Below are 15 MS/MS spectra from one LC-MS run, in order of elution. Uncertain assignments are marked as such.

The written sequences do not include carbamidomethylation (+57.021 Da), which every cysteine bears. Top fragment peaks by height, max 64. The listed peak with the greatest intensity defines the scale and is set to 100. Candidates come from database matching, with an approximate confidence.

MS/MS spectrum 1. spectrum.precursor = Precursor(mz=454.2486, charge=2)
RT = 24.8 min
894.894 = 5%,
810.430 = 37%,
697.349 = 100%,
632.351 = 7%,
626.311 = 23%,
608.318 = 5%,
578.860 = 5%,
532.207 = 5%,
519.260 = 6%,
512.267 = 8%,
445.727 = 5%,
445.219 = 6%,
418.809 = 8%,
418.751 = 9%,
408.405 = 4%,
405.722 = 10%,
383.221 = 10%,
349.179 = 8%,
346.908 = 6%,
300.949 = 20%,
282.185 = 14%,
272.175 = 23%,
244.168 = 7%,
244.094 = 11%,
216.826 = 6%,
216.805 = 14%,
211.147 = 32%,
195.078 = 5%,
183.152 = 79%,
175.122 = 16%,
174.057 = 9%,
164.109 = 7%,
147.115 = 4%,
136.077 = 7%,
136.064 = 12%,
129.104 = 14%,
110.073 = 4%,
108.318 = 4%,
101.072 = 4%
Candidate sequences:
  PLANEHAR	firm
Monoisotopic mass: 906.4672 Da; Mass error: +17.0 ppm; Share of listed intensity explained: 61%; Observed mass: 906.483 Da
Peaks accounted for: imm H 110.073 | y1 175.122 | a2 183.152 | b2 211.147 | b3 282.185 | y6^2+ 349.179 | y3 383.221 | y7^2+ 405.722 | y4 512.267 | y5 626.311 | y6 697.349 | y7 810.430

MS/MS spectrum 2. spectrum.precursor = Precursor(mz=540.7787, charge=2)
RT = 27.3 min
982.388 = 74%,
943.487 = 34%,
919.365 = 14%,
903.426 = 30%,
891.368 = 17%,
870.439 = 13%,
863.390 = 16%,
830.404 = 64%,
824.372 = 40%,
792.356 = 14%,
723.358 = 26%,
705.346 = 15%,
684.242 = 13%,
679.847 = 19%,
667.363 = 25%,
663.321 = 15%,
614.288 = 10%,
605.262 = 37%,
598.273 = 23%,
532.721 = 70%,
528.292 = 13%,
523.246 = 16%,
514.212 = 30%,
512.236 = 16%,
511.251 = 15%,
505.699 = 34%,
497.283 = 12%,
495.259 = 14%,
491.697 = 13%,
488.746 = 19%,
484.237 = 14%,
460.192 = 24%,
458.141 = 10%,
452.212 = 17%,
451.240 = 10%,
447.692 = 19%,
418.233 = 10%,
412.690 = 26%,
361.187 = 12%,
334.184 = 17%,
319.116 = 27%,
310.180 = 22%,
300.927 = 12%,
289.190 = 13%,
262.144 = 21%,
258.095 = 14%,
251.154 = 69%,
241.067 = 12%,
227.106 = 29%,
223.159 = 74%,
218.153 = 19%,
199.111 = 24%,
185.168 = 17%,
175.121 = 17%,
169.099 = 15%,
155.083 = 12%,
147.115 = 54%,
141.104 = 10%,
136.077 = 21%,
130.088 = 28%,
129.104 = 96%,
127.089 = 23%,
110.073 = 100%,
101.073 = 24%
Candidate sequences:
  HLIDSD[Dehydrated]EAAK	speculative
  HLID[Dehydrated]SDEAAK	speculative
  HLIDS[Dehydrated]DEAAK	speculative
Same sequence; the site is what is uncertain.
Observed mass: 1079.543 Da
Peaks accounted for (top candidate): imm H 110.073 | y1-18 129.104 | y1-17 130.088 | y1 147.115 | y2 218.153 | a2 223.159 | b2 251.154 | y3 289.190 | y4 418.233 | b6 663.321 | b7 792.356 | y8 830.404 | b8 863.390 | y9 943.487

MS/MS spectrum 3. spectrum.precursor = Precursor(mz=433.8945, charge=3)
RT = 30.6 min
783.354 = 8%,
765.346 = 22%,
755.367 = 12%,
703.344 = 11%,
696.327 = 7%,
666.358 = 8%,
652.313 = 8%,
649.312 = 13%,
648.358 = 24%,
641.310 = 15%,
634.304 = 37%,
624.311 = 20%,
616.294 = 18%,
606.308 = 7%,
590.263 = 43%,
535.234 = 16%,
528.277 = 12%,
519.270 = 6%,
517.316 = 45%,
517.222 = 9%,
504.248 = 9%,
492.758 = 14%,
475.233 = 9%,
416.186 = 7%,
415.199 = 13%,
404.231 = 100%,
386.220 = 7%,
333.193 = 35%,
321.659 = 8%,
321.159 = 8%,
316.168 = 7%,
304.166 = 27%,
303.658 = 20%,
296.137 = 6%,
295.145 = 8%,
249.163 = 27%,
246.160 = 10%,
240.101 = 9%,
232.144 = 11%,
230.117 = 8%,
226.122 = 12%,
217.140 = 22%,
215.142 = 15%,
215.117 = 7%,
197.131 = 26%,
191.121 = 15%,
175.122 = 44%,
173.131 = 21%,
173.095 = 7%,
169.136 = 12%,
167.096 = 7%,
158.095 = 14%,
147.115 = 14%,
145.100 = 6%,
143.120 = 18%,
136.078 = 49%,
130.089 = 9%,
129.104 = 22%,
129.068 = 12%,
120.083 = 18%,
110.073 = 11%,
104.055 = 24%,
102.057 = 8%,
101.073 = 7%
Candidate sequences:
  EQGHTVMIATGR	firm
Monoisotopic mass: 1298.6401 Da; Mass error: +16.6 ppm; Share of listed intensity explained: 44%; Observed mass: 1298.662 Da
Peaks accounted for: imm Q 101.073 | a1 102.057 | imm M 104.055 | imm H 110.073 | internal-AT-28 145.100 | y1-17 158.095 | internal-AT 173.095 | y1 175.122 | y2-17 215.117 | a2 230.117 | y2 232.144 | b2-18 240.101 | internal-GHT 296.137 | y6-17^2+ 316.168 | y3 333.193 | y4-18 386.220 | y4 404.231 | b9-18^2+ 475.233 | y5 517.316 | b5-18 535.234 | b6-18 634.304 | y6 648.358 | b6 652.313 | b7-18 765.346 | b7 783.354

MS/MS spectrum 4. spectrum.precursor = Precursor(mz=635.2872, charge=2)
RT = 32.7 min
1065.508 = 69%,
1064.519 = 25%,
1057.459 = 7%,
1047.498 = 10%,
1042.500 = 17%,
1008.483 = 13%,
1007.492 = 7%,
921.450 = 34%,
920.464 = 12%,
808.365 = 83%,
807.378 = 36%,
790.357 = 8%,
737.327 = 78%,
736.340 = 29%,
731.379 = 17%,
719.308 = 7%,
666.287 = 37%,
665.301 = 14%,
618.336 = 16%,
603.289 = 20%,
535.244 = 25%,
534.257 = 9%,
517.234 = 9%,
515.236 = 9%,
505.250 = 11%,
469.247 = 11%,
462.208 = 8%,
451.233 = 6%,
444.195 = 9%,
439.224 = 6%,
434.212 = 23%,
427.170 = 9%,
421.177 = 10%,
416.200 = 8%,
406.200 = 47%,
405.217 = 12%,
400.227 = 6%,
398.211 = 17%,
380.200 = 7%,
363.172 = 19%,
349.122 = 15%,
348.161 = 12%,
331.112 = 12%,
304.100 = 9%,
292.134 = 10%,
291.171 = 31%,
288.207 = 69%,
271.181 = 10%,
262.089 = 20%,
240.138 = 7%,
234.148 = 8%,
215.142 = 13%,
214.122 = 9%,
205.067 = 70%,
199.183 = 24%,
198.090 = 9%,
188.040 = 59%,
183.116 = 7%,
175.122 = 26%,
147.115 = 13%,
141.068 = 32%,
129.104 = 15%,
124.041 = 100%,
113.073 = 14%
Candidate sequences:
  GM[Oxidation]GSLAAMEN[Deamidated]GSK	firm
Monoisotopic mass: 1268.5377 Da; Mass error: +17.4 ppm; Share of listed intensity explained: 53%; Observed mass: 1268.560 Da
Peaks accounted for: y1-18 129.104 | b2-64 141.068 | y1 147.115 | b3-64 198.090 | b2 205.067 | y2 234.148 | b3 262.089 | y3 291.171 | b4-18 331.112 | b4 349.122 | b5-64 398.211 | y4 406.200 | a5 434.212 | b5-18 444.195 | b5 462.208 | b6-64 469.247 | b6-18 515.236 | y5-18 517.234 | y5 535.244 | parent-64^2+ 603.289 | y6 666.287 | y7-18 719.308 | y7 737.327 | y8-18 790.357 | y8 808.365 | y9 921.450 | y10 1008.483 | y11-18 1047.498 | y11 1065.508

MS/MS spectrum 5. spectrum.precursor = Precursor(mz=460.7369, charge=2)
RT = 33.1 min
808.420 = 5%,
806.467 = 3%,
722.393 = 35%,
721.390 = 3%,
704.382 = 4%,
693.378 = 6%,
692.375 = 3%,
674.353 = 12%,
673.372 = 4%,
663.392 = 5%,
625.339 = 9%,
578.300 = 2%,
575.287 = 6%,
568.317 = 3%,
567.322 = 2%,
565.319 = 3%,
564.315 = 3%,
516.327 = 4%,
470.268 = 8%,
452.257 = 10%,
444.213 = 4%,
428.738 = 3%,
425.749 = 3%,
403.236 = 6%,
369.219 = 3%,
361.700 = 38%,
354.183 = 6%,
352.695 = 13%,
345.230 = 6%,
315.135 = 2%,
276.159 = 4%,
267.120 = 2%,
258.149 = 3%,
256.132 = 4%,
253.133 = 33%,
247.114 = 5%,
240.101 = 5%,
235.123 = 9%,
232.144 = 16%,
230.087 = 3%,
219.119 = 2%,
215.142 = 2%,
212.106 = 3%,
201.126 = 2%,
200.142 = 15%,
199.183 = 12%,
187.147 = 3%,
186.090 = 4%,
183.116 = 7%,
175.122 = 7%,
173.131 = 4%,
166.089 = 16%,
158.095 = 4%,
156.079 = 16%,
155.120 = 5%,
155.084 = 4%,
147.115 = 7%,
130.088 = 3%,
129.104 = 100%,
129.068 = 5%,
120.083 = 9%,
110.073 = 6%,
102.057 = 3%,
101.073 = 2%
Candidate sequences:
  VM[Oxidation]VN[Deamidated]DLGR	fair
Observed mass: 919.459 Da
Peaks accounted for: y1-17 158.095 | y1 175.122 | b2-64 183.116 | a2 219.119 | y2 232.144 | b2 247.114 | y3 345.230 | parent-64^2+ 428.738 | y5 575.287 | y6 674.353

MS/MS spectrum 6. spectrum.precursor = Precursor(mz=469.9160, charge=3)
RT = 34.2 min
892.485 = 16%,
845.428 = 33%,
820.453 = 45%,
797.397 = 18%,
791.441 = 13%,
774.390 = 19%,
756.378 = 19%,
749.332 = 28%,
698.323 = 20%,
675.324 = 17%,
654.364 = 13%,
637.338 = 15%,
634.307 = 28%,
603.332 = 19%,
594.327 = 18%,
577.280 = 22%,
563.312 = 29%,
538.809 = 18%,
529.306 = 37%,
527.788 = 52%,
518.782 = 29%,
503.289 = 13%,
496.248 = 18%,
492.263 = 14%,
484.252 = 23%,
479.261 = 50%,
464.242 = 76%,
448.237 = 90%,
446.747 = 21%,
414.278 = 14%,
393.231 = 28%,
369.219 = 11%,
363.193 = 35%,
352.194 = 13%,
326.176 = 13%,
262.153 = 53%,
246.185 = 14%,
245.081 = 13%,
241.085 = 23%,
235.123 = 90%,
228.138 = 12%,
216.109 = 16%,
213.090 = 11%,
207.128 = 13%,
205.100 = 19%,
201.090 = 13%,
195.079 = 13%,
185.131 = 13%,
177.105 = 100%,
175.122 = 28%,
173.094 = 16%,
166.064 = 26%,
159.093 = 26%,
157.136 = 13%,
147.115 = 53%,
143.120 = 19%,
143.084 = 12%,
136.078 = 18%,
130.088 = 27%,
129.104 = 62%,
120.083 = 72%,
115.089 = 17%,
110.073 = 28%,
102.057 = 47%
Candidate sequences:
  EE[Dehydrated]IPHSVAVTTDK	tentative
  E[Dehydrated]EIPHSVAVTTDK	tentative
Same sequence; the site is what is uncertain.
Observed mass: 1406.726 Da
Peaks accounted for (top candidate): a1 102.057 | imm H 110.073 | y1-18 129.104 | y1-17 130.088 | y1 147.115 | y3-18^2+ 173.094 | a2 213.090 | b2 241.085 | a3 326.176 | y10^3+ 352.194 | y3 363.193 | y4 464.242 | y9^2+ 479.261 | internal-PHSVA 492.263 | y10-18^2+ 518.782 | y10^2+ 527.788 | y5 563.312 | b6 675.324 | b7-18 756.378 | b7 774.390 | y8 820.453 | b8 845.428

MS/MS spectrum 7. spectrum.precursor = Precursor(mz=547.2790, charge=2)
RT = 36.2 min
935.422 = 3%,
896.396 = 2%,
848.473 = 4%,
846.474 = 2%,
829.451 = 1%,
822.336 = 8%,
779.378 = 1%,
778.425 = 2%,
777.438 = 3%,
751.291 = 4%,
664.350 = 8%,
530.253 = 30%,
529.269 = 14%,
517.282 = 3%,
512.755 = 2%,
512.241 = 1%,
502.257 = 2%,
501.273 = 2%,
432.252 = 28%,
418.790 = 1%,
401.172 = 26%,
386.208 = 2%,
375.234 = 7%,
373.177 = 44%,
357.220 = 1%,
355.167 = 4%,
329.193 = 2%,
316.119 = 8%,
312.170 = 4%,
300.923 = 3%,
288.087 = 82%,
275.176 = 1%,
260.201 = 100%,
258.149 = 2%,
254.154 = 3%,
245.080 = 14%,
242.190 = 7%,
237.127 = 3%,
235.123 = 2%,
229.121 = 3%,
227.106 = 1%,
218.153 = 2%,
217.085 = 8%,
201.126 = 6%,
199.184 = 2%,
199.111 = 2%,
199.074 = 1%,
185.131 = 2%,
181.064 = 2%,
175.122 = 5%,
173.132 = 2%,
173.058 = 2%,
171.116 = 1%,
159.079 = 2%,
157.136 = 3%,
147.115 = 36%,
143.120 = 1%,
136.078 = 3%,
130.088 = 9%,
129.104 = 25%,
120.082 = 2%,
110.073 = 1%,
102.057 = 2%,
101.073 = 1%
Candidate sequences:
  DEALFNQQK picked at isotope +1	firm
Monoisotopic mass: 1091.5247 Da; Share of listed intensity explained: 23%; Observed mass: 1092.543 Da (M+1 peak)
Peaks accounted for: imm Q 101.073 | imm E 102.057 | imm F 120.082 | y1-18 129.104 | y1-17 130.088 | y1 147.115 | a2 217.085 | b2 245.080 | y2-17 258.149 | y2 275.176 | b3 316.119 | y3-17 386.208 | y4 517.282 | y5 664.350 | y6 777.438 | y7 848.473

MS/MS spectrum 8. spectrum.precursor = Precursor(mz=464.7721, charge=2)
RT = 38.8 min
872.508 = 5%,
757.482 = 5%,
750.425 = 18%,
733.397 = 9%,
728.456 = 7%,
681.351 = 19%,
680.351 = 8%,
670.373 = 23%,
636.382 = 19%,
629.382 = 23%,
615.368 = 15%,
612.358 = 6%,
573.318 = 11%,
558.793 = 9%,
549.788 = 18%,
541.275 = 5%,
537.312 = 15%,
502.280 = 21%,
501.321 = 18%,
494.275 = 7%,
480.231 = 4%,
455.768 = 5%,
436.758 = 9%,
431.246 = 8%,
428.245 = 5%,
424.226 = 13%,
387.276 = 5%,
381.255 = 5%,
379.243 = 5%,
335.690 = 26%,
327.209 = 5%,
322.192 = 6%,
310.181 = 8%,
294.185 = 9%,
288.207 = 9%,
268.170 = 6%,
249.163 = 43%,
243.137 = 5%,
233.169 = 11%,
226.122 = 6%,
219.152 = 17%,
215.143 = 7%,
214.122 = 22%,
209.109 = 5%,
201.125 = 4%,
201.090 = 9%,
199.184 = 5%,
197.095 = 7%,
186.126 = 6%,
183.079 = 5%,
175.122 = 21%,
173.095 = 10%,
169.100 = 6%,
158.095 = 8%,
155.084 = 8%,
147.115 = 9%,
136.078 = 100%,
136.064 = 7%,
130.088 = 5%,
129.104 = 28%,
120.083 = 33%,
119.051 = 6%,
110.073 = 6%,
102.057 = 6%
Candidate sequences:
  EALIAHFK	good
Monoisotopic mass: 927.5178 Da; Mass error: +12.7 ppm; Share of listed intensity explained: 22%; Observed mass: 927.530 Da
Peaks accounted for: a1 102.057 | imm H 110.073 | imm F 120.083 | y1-18 129.104 | y1-17 130.088 | y1 147.115 | a2 173.095 | b2-18 183.079 | b2 201.090 | y2 294.185 | y3 431.246 | parent-18^2+ 455.768 | y4 502.280 | y5 615.368 | y6 728.456

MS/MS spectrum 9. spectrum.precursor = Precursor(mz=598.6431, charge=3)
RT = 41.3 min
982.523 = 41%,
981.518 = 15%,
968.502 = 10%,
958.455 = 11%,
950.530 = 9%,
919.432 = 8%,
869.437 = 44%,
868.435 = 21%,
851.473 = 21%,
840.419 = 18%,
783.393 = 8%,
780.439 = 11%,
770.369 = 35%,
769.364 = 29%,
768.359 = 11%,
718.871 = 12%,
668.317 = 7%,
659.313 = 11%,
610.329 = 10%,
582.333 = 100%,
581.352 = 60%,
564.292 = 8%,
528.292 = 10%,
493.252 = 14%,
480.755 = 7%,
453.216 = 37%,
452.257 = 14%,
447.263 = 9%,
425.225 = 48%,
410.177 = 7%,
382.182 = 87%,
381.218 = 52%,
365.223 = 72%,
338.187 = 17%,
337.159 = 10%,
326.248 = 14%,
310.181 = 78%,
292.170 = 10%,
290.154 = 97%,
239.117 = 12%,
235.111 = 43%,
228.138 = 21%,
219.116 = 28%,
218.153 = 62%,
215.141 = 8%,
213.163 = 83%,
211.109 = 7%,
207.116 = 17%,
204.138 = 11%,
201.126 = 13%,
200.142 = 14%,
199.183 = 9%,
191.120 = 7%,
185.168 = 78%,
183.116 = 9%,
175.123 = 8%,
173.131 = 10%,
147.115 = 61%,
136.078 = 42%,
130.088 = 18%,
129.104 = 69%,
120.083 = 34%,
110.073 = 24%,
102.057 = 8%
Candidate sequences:
  INEYADHVAGIYGATAK picked at isotope +1	firm
Monoisotopic mass: 1791.8792 Da; Share of listed intensity explained: 24%; Observed mass: 1792.907 Da (M+1 peak)
Peaks accounted for: imm E 102.057 | imm H 110.073 | y1-18 129.104 | y1-17 130.088 | imm Y 136.078 | y1 147.115 | a2 200.142 | y2-17 201.126 | b2-17 211.109 | y2 218.153 | b2 228.138 | y5 447.263 | y6 610.329 | y14^2+ 718.871 | y8 780.439 | y15^2+ 783.393 | y16^2+ 840.419 | y9 851.473

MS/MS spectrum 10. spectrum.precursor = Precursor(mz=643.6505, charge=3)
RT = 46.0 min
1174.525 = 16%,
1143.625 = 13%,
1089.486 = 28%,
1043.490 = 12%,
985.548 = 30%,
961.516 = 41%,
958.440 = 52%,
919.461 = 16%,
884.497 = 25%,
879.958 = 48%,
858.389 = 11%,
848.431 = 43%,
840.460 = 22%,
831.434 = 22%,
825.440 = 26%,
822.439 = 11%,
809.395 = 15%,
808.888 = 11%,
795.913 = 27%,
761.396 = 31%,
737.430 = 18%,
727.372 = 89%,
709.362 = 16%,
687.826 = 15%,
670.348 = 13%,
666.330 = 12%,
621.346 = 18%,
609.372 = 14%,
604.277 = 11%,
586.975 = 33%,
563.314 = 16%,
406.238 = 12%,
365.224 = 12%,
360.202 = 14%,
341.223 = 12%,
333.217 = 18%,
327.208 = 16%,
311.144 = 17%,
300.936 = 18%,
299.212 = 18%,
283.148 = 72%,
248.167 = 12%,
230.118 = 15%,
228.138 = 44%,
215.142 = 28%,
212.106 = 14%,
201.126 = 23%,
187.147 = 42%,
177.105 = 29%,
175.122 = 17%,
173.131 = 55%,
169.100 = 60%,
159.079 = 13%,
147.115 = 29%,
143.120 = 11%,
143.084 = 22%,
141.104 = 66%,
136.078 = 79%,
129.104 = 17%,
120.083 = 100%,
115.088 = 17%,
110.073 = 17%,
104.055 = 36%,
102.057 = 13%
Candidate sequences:
  SIAGHEAYEMLGTYSATK	good
Monoisotopic mass: 1927.8986 Da; Mass error: +16.1 ppm; Share of listed intensity explained: 30%; Observed mass: 1927.930 Da
Peaks accounted for: imm E 102.057 | imm M 104.055 | imm H 110.073 | y1-18 129.104 | imm Y 136.078 | y1 147.115 | a2 173.131 | b2 201.126 | y2 248.167 | y4 406.238 | b7 666.330 | y6 670.348 | y7-18 709.362 | y7 727.372 | y8 840.460 | b9 958.440 | b10 1089.486

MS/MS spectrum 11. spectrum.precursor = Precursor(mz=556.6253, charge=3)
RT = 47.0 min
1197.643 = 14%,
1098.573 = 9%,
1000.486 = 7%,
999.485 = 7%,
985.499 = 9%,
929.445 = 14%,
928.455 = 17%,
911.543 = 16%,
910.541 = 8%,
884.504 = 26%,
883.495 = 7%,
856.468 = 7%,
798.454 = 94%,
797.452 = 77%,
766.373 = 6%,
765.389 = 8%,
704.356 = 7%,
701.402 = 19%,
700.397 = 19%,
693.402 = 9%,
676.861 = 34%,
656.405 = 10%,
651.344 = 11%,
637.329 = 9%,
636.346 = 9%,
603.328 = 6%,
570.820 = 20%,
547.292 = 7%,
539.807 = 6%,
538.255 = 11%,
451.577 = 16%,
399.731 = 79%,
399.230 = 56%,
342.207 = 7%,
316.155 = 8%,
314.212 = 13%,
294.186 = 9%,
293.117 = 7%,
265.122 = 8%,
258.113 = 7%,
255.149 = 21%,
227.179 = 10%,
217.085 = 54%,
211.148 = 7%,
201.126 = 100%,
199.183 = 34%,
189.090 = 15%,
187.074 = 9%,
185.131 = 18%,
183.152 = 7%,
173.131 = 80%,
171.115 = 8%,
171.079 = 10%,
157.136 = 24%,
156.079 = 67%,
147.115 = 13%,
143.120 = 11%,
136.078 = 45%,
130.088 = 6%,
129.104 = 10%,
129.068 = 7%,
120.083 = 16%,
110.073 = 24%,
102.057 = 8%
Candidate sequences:
  TDVPDFRPGDTVIVH	good
Monoisotopic mass: 1666.8315 Da; Mass error: +13.5 ppm; Share of listed intensity explained: 22%; Observed mass: 1666.854 Da
Peaks accounted for: imm H 110.073 | imm F 120.083 | y1 156.079 | a2 189.090 | b2 217.085 | y2 255.149 | internal-TVI 314.212 | b3 316.155 | y12^3+ 451.577 | y10^2+ 570.820 | y12^2+ 676.861

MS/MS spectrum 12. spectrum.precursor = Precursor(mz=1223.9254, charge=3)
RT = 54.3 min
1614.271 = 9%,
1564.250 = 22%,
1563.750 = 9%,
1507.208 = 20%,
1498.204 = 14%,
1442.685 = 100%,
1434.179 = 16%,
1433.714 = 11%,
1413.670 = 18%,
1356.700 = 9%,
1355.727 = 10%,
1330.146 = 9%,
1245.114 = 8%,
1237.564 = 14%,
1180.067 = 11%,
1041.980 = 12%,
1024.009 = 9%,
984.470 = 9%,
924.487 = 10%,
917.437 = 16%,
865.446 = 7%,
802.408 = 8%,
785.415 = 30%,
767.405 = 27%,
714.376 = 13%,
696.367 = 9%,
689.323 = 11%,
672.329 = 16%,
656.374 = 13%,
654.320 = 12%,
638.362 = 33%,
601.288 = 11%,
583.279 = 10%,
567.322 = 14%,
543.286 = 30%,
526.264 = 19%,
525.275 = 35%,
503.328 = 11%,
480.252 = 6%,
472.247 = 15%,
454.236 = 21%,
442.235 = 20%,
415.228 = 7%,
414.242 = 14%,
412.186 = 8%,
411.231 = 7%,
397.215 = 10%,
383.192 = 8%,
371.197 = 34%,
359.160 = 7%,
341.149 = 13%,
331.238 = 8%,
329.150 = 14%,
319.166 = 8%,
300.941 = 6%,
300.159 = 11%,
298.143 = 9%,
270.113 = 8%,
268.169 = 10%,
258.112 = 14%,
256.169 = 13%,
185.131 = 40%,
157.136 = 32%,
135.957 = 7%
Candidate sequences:
  ALADATLEPEAIDYIN[Deamidated]AHGTSTPYNDEYETAAIK picked at isotope +1	good
Monoisotopic mass: 3667.7053 Da; Share of listed intensity explained: 69%; Observed mass: 3668.754 Da (M+1 peak)
Peaks accounted for: a2 157.136 | b2 185.131 | b3 256.169 | internal-ADA 258.112 | internal-PEA 298.143 | internal-LAD 300.159 | y3 331.238 | internal-ADAT 359.160 | b4 371.197 | internal-PEAI 411.231 | a5 414.242 | b5 442.235 | y8-17^2+ 454.236 | y5 503.328 | b6-18 525.275 | b6 543.286 | b7-18 638.362 | b7 656.374 | internal-PEAIDY 689.323 | b8-18 767.405 | b8 785.415 | y8 924.487 | y18^2+ 984.470 | y19^2+ 1041.980 | y21^2+ 1180.067 | y22^2+ 1237.564 | y12 1413.670 | y26-17^2+ 1434.179 | y26^2+ 1442.685 | y27-18^2+ 1498.204 | y27^2+ 1507.208 | y28^2+ 1563.750 | y28^2+ iso1 1564.250 | y29^2+ 1614.271

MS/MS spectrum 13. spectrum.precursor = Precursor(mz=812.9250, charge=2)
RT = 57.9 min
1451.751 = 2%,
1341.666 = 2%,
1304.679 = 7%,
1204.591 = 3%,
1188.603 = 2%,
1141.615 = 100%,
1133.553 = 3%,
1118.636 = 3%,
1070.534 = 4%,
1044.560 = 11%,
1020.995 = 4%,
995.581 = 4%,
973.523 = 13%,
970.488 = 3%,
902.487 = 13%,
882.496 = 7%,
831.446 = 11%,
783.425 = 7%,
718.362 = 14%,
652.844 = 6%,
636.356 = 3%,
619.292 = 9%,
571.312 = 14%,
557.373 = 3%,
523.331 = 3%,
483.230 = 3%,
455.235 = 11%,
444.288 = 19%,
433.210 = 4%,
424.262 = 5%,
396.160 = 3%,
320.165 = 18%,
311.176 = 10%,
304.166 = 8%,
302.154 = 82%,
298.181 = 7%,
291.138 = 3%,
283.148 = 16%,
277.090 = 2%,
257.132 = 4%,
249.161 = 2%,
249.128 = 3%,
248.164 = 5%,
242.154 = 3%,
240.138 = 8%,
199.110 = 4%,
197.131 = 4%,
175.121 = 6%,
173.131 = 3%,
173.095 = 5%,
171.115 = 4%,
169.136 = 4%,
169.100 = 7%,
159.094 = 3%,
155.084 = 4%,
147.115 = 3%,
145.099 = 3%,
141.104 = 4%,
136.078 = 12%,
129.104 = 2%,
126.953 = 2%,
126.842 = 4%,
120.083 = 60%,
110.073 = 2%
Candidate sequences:
  ATFYPAAAIVWEER picked at isotope +1	firm
Monoisotopic mass: 1622.8093 Da; Share of listed intensity explained: 76%; Observed mass: 1623.835 Da (M+1 peak)
Peaks accounted for: imm F 120.083 | imm Y 136.078 | internal-PA-28 141.104 | a2 145.099 | b2-18 155.084 | imm W 159.094 | internal-PA 169.100 | b2 173.095 | y1 175.121 | internal-PAA 240.138 | internal-TF 249.128 | b3-18 302.154 | y2 304.166 | internal-PAAA 311.176 | b3 320.165 | internal-PAAAI 424.262 | y3 433.210 | a4 455.235 | b4 483.230 | internal-PAAAIV 523.331 | y10^2+ 571.312 | y4 619.292 | y11^2+ 652.844 | y5 718.362 | y6 831.446 | y7 902.487 | y8 973.523 | y9 1044.560 | y10 1141.615 | y11 1304.679 | y12 1451.751

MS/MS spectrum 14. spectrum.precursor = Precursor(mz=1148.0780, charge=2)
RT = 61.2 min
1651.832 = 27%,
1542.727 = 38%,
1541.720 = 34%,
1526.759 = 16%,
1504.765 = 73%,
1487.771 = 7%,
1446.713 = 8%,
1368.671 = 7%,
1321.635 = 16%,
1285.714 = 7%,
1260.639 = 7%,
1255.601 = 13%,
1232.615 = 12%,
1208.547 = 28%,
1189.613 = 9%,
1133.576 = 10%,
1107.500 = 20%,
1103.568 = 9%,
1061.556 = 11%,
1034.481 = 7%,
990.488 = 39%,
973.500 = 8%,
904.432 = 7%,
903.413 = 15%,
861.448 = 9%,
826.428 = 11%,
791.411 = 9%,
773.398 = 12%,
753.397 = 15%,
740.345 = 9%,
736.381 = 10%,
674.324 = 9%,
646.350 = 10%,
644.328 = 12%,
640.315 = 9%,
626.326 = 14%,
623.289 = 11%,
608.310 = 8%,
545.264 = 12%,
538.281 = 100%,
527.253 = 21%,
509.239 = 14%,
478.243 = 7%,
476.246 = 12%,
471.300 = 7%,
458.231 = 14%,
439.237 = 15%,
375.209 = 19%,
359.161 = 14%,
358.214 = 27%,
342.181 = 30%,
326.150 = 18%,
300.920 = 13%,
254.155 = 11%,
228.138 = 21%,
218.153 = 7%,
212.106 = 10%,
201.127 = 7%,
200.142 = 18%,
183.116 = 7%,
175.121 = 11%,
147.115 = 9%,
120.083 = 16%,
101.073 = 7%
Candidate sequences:
  VTAADSVFPFAQAETAW[Dioxidation]LPNK	good
Monoisotopic mass: 2294.1219 Da; Mass error: +8.5 ppm; Share of listed intensity explained: 32%; Observed mass: 2294.141 Da
Peaks accounted for: imm Q 101.073 | imm F 120.083 | y1 147.115 | b2-18 183.116 | b2 201.127 | b3-18 254.155 | y3 358.214 | internal-TAAD 359.161 | b5 458.231 | y4 471.300 | b6-18 527.253 | b6 545.264 | b7-18 626.326 | b7 644.328 | b8-18 773.398 | b8 791.411 | y14^2+ 826.428 | y10 1189.613 | y11 1260.639 | y13 1504.765 | y14 1651.832

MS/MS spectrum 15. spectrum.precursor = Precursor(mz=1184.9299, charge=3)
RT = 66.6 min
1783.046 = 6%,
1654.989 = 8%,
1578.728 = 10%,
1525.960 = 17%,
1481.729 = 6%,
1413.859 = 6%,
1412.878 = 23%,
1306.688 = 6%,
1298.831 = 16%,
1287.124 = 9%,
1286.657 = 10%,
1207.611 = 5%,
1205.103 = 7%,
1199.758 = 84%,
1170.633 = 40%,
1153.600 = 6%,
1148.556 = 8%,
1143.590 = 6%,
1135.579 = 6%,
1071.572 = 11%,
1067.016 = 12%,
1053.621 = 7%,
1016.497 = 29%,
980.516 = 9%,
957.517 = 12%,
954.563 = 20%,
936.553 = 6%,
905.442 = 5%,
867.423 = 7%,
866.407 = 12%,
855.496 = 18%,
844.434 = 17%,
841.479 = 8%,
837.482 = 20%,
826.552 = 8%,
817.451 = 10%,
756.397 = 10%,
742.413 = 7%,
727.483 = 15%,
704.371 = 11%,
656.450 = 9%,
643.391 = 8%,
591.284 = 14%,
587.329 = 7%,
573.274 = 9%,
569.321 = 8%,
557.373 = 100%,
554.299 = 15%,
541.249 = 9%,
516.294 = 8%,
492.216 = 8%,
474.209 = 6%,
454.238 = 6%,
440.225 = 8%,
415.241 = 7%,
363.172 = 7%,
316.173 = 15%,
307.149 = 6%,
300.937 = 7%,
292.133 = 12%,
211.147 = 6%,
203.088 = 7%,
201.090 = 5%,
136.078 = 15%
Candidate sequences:
  EAYQVLLYYLYTPIENPTEFAQNHLAYCK picked at isotope +1	firm
Monoisotopic mass: 3550.7119 Da; Share of listed intensity explained: 25%; Observed mass: 3551.768 Da (M+1 peak)
Peaks accounted for: imm Y 136.078 | b2 201.090 | y2 307.149 | internal-AYQ 363.172 | internal-LYY 440.225 | internal-PIEN 454.238 | b4-18 474.209 | b4 492.216 | y4 541.249 | b5-18 573.274 | b5 591.284 | b6 704.371 | b7 817.451 | y7 905.442 | b8 980.516 | y17^2+ 1016.497 | y18^2+ 1067.016 | b9 1143.590 | y19^2+ 1148.556 | y20^2+ 1205.103 | y12 1481.729 | y13 1578.728

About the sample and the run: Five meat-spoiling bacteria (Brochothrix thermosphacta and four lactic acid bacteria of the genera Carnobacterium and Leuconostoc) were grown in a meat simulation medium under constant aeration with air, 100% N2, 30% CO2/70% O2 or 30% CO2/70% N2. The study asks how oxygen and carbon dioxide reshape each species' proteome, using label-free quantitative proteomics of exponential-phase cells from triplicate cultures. The sample: material: bacterial cells; medium: meat simulation medium; time: exponential growth phase. Peptides were generated by digestion with trypsin. Instrument and fragmentation method: Q Exactive HF-X, HCD.